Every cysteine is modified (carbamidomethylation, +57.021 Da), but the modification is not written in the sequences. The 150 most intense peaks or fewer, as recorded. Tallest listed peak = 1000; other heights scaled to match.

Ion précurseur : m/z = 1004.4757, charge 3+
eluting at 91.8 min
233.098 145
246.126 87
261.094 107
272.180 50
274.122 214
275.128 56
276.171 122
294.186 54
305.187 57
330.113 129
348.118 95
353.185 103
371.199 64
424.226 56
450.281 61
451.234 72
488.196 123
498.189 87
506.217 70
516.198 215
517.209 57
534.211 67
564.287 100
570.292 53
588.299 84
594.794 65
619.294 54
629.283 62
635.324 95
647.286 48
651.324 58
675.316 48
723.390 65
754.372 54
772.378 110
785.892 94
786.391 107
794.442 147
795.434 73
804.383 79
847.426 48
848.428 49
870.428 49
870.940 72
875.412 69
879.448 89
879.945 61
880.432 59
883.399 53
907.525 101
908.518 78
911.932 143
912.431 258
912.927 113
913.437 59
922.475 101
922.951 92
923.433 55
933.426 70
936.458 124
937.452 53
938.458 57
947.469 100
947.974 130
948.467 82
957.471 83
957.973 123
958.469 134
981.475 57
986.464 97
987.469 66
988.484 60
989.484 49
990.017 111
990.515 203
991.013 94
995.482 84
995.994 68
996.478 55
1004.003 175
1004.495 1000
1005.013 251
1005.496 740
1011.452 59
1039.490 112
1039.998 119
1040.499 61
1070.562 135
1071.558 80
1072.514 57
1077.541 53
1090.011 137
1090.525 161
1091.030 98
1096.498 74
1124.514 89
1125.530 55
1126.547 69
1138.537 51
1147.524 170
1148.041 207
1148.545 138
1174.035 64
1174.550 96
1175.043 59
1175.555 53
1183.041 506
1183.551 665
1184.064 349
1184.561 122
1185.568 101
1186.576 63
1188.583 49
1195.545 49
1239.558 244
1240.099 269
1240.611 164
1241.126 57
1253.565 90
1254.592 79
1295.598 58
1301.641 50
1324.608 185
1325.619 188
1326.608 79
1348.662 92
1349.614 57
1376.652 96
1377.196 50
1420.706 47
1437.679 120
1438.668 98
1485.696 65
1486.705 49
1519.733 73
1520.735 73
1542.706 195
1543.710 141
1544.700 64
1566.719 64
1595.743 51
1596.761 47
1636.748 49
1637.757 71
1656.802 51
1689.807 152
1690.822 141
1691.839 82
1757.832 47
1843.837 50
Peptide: EMSWIADTYASTIGHYDINAHACVTGK
Assignment confidence: 0.99
Formula: C131H195N35O43S2 | Calculated mass: 3010.3589 Da | Intensity explained: 27% | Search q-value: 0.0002 | Precursor neutral mass: 3010.405 Da | Order taken from the database: E1-M2, A10-I13, Y16-D17, N19-A20, C23-V24, T25-K27
Peak identities: 305.187 is y3, 564.287 is y5, 635.324 is y6, 772.378 is y7, 957.471 is y9, 1070.562 is y10, 1348.662 is y12, 1485.696 is y13, 1542.706 is y14, 957.973 is y18++, 1039.490 is y19++, 1090.011 is y20++, 1147.524 is y21++, 1183.041 is y22++, 261.094 is b2, 348.118 is b3, 534.211 is b4, 647.286 is b5, 754.372 is y7-H2O, 1637.757 is y15-H2O, 870.428 is y16-NH3++, 1138.537 is y21-H2O++, 1174.035 is y22-H2O++, 330.113 is b3-H2O, 516.198 is b4-H2O, 629.283 is b5-H2O, 233.098 is a2, 619.294 is a5, 958.469 is y18++ iso1, 1039.998 is y19++ iso1, 1040.499 is y19++ iso2, 1071.558 is y10 iso1, 1183.551 is y22++ iso1, 1486.705 is y13 iso1, 1543.710 is y14 iso1

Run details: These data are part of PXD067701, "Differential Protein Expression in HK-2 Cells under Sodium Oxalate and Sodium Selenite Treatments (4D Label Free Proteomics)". Species sampled: Homo sapiens. Urea lysis, FASP trypsin digestion; nanoLC (EASY nLC 1200, 30 cm C18, 150 min gradient) on Q Exactive HF-X, data-dependent acquisition, HCD top 60. Sample conditions: strain: HK-2; material: cells; treatment: sodium oxalate. Cleavage enzyme: trypsin. Tandem mass spectra were obtained by HCD.